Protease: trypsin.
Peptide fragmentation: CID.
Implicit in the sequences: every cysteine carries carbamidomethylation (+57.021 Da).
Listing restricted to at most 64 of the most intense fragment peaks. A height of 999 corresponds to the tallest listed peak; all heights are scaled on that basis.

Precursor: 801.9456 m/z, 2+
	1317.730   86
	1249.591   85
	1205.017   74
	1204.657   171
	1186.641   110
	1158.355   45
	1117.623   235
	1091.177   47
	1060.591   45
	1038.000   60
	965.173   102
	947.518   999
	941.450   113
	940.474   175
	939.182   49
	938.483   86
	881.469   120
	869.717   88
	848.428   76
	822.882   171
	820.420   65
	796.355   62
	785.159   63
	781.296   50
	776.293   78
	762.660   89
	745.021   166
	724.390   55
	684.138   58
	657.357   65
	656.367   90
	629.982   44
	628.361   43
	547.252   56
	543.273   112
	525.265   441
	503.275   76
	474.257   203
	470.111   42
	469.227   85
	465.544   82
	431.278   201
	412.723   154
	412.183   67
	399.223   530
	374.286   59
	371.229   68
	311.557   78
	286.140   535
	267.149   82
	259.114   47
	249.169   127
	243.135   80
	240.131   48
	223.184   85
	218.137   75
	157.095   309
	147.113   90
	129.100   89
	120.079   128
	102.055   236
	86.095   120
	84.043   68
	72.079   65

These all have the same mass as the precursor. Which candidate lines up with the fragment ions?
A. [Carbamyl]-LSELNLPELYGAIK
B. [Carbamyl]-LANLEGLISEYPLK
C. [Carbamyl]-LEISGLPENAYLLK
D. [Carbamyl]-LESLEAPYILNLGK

The answer is C. Matching b and y ions: 3 for A, 2 for B, 12 for C and 5 for D.

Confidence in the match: 0.90
Assigned peaks: y8+ 947.518, b2+ 286.140, b3+ 399.223, b5-H2O+ 525.265, b1+ 157.095, imm. E 102.055, y10+ 1117.623, y8++ 474.257, y11+ 1204.657, imm. L/I 86.095, b5+ 543.273, y11-H2O+ 1186.641, y1+ 147.113, b6+ 656.367, a1+ 129.100, y12+ 1317.730, int EI 243.135, imm. E-H2O 84.043, a3+ 371.229, int PENA 412.183, y9+ 1060.591, a6+ 628.361